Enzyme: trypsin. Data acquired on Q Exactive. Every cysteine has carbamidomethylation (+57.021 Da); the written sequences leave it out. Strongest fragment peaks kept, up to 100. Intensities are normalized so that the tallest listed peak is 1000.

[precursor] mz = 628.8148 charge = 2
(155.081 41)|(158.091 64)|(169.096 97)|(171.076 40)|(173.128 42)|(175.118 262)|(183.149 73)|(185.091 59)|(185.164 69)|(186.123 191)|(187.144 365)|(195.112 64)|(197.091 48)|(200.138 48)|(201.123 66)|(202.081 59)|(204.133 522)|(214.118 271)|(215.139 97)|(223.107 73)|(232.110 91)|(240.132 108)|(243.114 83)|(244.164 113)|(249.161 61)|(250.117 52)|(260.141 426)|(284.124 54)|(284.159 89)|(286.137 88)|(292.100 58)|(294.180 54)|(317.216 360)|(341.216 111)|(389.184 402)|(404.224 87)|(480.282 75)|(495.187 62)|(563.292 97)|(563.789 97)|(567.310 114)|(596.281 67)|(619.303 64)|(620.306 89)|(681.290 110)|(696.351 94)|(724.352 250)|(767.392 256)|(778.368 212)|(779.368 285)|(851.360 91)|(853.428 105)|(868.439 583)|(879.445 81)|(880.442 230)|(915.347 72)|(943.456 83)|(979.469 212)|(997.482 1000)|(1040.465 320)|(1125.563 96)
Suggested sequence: MKETSEAYLGK
Certainty: 0.99
Other candidates: none in contention
Chemical formula: C54H89N13O19S; Error: +2.6 ppm; Share of listed intensity explained: 45%; Precursor neutral mass: 1255.615 Da
Marked peaks: 186.12 is y2-H2O, 204.13 is y2, 243.11 is b2-NH3, 260.14 is b2, 317.22 is y3, 389.18 is b3, 480.28 is y4, 563.29 is y10 2+, 563.79 is y10 2+ isotope, 767.39 is y7, 868.44 is y8, 979.47 is y9-H2O, 997.48 is y9